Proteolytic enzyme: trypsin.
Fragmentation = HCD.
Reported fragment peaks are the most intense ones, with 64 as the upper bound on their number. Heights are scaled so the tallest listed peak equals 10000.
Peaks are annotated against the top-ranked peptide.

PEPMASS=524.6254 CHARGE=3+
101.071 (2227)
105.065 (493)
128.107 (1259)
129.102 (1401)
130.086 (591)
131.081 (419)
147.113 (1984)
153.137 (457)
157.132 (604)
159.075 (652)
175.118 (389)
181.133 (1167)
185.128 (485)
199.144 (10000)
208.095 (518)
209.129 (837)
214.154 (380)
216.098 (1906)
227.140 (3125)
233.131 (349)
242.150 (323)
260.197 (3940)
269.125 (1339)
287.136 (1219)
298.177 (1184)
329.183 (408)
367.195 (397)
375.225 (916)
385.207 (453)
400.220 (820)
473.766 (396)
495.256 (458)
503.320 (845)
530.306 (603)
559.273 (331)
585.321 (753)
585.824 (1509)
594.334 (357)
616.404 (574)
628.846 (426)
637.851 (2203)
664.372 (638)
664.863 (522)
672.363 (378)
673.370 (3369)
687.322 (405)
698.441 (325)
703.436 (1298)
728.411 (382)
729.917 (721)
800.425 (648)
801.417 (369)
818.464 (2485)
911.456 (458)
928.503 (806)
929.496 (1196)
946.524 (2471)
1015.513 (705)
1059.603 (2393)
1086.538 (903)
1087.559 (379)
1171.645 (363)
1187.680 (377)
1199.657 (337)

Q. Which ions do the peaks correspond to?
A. 147.11 [y1]; 260.20 [y2]; 375.23 [y3]; 503.32 [y4]; 616.40 [y5]; 703.44 [y6]; 818.46 [y7]; 946.52 [y8]; 473.77 [y8++]; 1059.60 [y9]; 530.31 [y9++]; 594.33 [y10++]; 637.85 [y11++]; 673.37 [y12++]; 729.92 [y13++]; 227.14 [b2]; 298.18 [b3]; 385.21 [b4]; 129.10 [y1-H2O]; 130.09 [y1-NH3]; 928.50 [y8-H2O]; 929.50 [y8-NH3]; 585.82 [y10-NH3++]; 628.85 [y11-H2O++]; 664.37 [y12-H2O++]; 664.86 [y12-NH3++]; 209.13 [b2-H2O]; 367.20 [b4-H2O]; 495.26 [b5-H2O]; 199.14 [a2]; 131.08 [int AS-CO]; 157.13 [int LA-CO]; 159.08 [int AS]; 185.13 [int LA]; 214.15 [int QL-CO]; 216.10 [int SQ]; 242.15 [int QL]; 269.13 [int ASQ-H2O]; 287.14 [int ASQ]; 329.18 [int SQL]; 400.22 [int LASQ]; 101.07 [immonium Q]

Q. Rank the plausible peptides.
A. (ac)-ALASQLQDSLKDLK, probability 0.99